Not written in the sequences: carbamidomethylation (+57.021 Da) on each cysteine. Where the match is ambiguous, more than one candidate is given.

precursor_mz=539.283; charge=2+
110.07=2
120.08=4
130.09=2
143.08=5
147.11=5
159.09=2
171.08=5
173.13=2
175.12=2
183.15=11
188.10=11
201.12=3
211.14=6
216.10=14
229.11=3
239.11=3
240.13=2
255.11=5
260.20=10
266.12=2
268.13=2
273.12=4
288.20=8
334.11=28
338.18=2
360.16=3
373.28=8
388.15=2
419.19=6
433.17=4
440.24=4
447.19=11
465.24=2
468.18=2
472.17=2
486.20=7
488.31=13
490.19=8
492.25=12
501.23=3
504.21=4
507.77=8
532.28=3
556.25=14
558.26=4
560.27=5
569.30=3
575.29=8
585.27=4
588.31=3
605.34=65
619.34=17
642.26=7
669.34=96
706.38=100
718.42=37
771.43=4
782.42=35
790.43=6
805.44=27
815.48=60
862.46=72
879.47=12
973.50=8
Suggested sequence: NTGVSMDILK
Match confidence: 99%
Mods: none
Measured neutral mass: 1076.551 Da
Order not shown by the fragments: N1-T2
Peak identities:
706.38	y6
862.46	y8
334.11	internal SMD
805.44	y7
619.34	y5
216.10	b2
488.31	y4
447.19	internal SMDI
188.10	a2
260.20	y2
373.28	y3
255.11	b3-H2O
147.11	y1
433.17	internal VSMD
273.12	b3
360.16	internal MDI
130.09	y1-NH3

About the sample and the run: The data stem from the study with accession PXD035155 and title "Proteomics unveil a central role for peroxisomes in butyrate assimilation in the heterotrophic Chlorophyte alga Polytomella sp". Species of origin: Polytomella sp. SAG 198.80. Recorded for this sample: strain: SAG 198.80; material: cells; medium: HBP medium with butyrate (1 gC/L); time: exponential growth phase. Protease: trypsin. Instrument for these spectra: Q Exactive HF.